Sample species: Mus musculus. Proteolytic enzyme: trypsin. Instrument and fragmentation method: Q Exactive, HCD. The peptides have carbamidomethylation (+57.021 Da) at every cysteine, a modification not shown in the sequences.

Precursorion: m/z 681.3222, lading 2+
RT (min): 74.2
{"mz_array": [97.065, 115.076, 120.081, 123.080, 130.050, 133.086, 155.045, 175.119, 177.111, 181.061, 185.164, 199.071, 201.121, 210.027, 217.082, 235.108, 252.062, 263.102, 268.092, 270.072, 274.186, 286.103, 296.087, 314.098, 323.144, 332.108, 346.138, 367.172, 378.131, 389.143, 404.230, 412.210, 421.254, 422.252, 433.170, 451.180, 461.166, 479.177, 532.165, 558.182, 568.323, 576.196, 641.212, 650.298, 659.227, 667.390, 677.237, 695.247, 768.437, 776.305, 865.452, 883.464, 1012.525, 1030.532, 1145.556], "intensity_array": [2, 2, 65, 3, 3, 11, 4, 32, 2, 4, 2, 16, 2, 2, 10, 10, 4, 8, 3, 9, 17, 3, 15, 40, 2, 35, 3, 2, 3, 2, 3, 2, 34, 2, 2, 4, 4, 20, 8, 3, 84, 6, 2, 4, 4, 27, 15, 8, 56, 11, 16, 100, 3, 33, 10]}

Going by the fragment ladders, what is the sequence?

The precursor is at m/z 681.3222, its charge is 2+, and its neutral mass is 1360.630 Da.

The y ladder begins at 19.018 (water plus a proton) and is read from the C-terminus:
y1 175.119: +156.101 = R
y2 274.186: +99.067 = V
y3 421.254: +147.068 = F
y4 568.323: +147.069 = F
y5 667.390: +99.067 = V
y6 768.437: +101.047 = T
y7 883.464: +115.027 = D
y8 1030.532: +147.068 = F
y9 1145.556: +115.024 = D
From the last y ion up to MH+: 216.08 = possibly D + T, or E + S

Start at 1.007 (a proton) and follow the b series from the N-terminus:
b1 130.050: +129.043 = possibly E
b2 217.082: +87.032 = S
b3 332.108: +115.026 = D
b4 479.177: +147.069 = F
b6 695.247: +216.070 = possibly D + T, or E + S

From these steps alone: [129.043 Da]SDFDTVFFVR.

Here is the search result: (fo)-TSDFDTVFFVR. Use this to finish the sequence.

129.043 Da is (fo)-T, whose residues add up to 129.043.
Whole peptide: calculated 1360.630 Da, measured 1360.630.

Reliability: probable, 85%
Peak labels: 120.081 F immonium; 130.050 b1; 175.119 y1; 199.071 b2-H2O; 201.121 TV internal; 217.082 b2; 235.108 DF-CO internal; 263.102 DF internal; 274.186 y2; 314.098 b3-H2O; 332.108 b3; 378.131 DFD internal; 404.230 y3-NH3; 421.254 y3; 451.180 a4; 461.166 b4-H2O; 479.177 b4; 568.323 y4; 576.196 b5-H2O; 667.390 y5; 677.237 b6-H2O; 695.247 b6; 768.437 y6; 776.305 b7-H2O; 865.452 y7-H2O; 883.464 y7; 1012.525 y8-H2O; 1030.532 y8; 1145.556 y9